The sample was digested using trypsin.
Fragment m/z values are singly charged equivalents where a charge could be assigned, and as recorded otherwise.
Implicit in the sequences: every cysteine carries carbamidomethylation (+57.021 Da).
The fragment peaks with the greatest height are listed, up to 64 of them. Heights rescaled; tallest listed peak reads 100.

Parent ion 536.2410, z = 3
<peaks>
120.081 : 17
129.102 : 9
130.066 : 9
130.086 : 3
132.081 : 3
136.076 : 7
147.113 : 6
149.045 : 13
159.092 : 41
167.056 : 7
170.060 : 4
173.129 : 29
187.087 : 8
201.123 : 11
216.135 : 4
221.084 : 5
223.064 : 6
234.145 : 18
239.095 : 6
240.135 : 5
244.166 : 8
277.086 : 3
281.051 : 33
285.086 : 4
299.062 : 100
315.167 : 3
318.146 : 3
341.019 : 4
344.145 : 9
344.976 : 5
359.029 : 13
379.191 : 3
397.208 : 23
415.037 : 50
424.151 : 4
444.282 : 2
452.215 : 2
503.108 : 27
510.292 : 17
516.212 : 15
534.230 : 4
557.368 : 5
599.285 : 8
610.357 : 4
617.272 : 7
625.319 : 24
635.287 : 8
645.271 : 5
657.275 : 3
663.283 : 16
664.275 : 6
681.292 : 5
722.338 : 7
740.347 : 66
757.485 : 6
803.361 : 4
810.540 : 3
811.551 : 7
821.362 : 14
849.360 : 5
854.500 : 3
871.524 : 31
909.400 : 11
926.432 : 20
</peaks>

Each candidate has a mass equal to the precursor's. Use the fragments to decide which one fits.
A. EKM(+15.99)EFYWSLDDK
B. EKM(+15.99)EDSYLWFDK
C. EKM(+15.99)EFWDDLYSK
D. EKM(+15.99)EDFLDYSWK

C

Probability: 99%
Peak annotations:
m/z 740.347: y(6)
m/z 159.092: Imm-W
m/z 625.319: y(5)
m/z 397.208: y(3)
m/z 926.432: y(7)
m/z 234.145: y(2)
m/z 120.081: Imm-F
m/z 510.292: y(4)
m/z 663.283: b(5)-18
m/z 516.212: b(4)-18
m/z 909.400: y(7)-17
m/z 129.102: y(1)-18
m/z 344.145: int(DDL)
m/z 136.076: Imm-Y
m/z 722.338: y(6)-18
m/z 147.113: y(1)
m/z 240.135: b(2)-18
m/z 849.360: b(6)-18
m/z 681.292: b(5)
m/z 424.151: int(M(+15.99)EF)
m/z 216.135: y(2)-18
m/z 130.086: y(1)-17